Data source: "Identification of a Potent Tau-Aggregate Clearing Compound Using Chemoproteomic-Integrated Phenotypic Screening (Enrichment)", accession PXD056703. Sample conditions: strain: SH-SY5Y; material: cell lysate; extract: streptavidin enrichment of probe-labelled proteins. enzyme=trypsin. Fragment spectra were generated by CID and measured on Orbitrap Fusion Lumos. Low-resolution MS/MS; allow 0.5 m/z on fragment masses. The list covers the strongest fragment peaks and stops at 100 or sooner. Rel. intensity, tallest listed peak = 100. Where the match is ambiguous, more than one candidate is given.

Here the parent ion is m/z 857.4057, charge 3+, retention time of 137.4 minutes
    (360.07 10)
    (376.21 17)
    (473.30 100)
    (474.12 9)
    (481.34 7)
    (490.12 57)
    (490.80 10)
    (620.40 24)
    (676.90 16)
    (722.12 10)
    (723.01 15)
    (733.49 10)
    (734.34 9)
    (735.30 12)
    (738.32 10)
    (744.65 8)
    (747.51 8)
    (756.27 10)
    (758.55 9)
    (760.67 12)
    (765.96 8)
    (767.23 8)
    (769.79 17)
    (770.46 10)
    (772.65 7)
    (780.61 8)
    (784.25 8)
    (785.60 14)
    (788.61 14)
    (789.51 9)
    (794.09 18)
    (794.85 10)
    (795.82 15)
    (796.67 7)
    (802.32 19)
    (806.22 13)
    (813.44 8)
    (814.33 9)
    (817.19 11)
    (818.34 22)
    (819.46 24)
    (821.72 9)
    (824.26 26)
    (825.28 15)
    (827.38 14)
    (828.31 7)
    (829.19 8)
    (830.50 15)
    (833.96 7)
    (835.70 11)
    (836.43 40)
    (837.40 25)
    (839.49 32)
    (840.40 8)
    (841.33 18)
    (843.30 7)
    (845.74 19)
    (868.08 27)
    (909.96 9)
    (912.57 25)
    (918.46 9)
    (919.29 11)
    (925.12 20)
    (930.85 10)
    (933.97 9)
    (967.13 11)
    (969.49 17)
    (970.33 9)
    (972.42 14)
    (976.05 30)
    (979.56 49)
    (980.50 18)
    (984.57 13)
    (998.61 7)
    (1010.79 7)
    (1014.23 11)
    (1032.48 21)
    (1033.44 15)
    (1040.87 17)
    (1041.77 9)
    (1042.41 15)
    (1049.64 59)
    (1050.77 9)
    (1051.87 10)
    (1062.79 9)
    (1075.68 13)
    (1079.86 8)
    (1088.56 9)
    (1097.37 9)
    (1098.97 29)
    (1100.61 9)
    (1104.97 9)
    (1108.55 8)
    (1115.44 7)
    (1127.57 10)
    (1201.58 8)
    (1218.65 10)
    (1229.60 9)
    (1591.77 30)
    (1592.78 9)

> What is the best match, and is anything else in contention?
TSQGNSFNPVWDEEPFDFPK(tmt) (prob. 99%)

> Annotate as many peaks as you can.
376.21 (y1); 473.30 (y2); 474.12 (y2 iso1); 490.12 (y6^2); 620.40 (y3); 676.90 (y9^2); 723.01 (b13-H2O^2); 735.30 (y4); 769.79 (y10^2); 818.34 (b8-H2O); 819.46 (y11^2); 836.43 (b8); 837.40 (b8 iso1); 868.08 (y12^2); 918.46 (b16^2); 925.12 (y13^2); 976.05 (b17^2); 979.56 (y6); 980.50 (y6 iso1); 998.61 (y14^2); 1032.48 (b10); 1033.44 (b10 iso1); 1049.64 (b18^2); 1098.97 (y16^2); 1108.55 (y7); 1127.57 (y17^2); 1201.58 (b11-NH3); 1218.65 (b11)

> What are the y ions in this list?
y1, y2, y3, y4, y6, y7, y9, y10, y11, y12, y13, y14, y16 and y17.

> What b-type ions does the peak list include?
b8, b10, b11, b16, b17 and b18.

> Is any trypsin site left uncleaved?
No, none.